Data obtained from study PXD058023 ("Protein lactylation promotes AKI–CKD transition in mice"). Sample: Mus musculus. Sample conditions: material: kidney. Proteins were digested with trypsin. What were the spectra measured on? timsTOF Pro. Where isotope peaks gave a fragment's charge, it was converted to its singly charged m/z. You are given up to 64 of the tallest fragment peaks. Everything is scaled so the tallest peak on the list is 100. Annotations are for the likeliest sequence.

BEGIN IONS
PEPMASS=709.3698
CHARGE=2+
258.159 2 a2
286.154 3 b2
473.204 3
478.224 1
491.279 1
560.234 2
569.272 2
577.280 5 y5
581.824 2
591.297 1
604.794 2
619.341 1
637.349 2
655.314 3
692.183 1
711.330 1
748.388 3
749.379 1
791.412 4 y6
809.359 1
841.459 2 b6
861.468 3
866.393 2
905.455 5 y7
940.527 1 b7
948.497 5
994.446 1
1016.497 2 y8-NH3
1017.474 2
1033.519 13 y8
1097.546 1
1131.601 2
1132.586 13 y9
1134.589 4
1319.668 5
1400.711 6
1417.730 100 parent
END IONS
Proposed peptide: VWVQNK[hydroxyisobutyryl]VDESK
How sure: 90%
Alternative assignments: -
Precursor error: +0.1 ppm
Share of listed intensity explained: 72%
Bonds covered: 6 of 10
Source protein: Talin-2 (Tln2, Q71LX4)
Protein positions: 534-544